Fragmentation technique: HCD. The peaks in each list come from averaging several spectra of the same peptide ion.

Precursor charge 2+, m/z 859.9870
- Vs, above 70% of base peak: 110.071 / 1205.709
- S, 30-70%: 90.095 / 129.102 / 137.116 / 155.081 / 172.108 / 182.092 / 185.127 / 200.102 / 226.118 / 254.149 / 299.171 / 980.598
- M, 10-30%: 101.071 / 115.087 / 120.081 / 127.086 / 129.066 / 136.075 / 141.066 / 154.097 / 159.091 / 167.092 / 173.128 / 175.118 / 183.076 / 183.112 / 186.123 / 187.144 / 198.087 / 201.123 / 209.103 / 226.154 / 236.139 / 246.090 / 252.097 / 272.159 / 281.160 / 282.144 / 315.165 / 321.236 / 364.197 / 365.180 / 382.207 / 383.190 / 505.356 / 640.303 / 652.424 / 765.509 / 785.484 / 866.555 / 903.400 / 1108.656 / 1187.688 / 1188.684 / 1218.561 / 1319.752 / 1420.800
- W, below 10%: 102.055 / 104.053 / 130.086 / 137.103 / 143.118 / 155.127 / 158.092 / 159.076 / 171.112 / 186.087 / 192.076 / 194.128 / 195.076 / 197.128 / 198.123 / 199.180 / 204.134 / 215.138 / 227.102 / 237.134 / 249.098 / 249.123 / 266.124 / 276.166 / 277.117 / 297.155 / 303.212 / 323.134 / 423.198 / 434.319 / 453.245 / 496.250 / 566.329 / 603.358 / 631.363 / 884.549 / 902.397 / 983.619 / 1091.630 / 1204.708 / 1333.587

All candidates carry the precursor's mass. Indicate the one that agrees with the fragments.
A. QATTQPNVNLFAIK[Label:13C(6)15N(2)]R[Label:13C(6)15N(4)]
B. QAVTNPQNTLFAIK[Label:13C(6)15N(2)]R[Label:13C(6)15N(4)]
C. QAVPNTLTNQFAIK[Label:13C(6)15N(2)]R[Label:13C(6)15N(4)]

B - QAVTNPQNTLFAIK[Label:13C(6)15N(2)]R[Label:13C(6)15N(4)]. The b and y ions that match come to 7 for A, 15 for B and 9 for C.

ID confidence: firm, 99%
Explained peaks:
- 185.127: y1
- 321.236: y2
- 434.319: y3
- 505.356: y4
- 652.424: y5
- 765.509: y6
- 866.555: y7
- 980.598: y8
- 1108.656: y9
- 1205.709: y10
- 603.358: y10(2+)
- 1319.752: y11
- 1420.800: y12
- 200.102: b2
- 299.171: b3
- 1091.630: y9-NH3
- 1187.688: y10-H2O
- 1188.684: y10-NH3
- 182.092: b2-H2O
- 183.076: b2-NH3
- 281.160: b3-H2O
- 282.144: b3-NH3
- 382.207: b4-H2O
- 383.190: b4-NH3
- 496.250: b5-H2O
- 101.071: a1
- 172.108: a2
- 143.118: AV-CO internal
- 171.112: AV internal
- 173.128: VT-CO internal
- 183.112: VT-H2O internal
- 187.144: TL-CO internal
- 197.128: TL-H2O internal
- 198.123: PQ-CO internal
- 201.123: VT internal
- 215.138: TL internal
- 226.118: PQ internal
- 254.149: AVT-H2O internal
- 272.159: AVT internal
- 297.155: VTN-H2O internal
- 315.165: VTN internal
- 120.081: imm. F